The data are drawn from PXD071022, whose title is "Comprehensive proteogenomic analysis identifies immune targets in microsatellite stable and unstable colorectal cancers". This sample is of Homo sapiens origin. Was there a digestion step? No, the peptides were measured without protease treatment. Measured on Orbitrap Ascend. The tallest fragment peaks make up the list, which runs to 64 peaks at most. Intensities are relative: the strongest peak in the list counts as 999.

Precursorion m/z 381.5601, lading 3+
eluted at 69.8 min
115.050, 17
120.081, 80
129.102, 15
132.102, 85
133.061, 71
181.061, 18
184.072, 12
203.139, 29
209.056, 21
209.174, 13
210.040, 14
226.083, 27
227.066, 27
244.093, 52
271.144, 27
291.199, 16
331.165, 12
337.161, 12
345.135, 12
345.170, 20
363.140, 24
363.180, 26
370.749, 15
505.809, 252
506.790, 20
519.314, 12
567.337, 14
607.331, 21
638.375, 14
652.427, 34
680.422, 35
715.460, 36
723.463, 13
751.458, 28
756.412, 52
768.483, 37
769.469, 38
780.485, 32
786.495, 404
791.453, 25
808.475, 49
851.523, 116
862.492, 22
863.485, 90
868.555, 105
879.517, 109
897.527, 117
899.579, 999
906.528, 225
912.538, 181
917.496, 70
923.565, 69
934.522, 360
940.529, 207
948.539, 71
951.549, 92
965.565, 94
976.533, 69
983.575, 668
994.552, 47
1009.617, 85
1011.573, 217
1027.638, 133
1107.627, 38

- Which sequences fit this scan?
  DQLSRRLAAL - confident, 99%

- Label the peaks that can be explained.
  [(899.579, "y8"), (983.575, "a9"), (786.495, "y7"), (505.809, "y9-NH3 2+"), (1011.573, "b9"), (940.529, "b8"), (912.538, "a8"), (1027.638, "y9"), (132.102, "y1"), (756.412, "b6"), (244.093, "b2"), (994.552, "b9-NH3"), (769.469, "y7-NH3"), (768.483, "y7-H2O"), (203.139, "y2"), (226.083, "b2-H2O"), (227.066, "b2-NH3")]

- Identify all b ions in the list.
  b2, b6, b8 and b9.

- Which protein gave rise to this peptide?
  Charged multivesicular body protein 1a (CHMP1A, Q9HD42), residues 185 to 194.

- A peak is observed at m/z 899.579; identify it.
  The ion at m/z 899.579 is y8, corresponding to the last 8 residues (LSRRLAAL), charge 1+.

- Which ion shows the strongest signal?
  m/z 899.579 is y8: the last 8 residues (LSRRLAAL), charge 1+.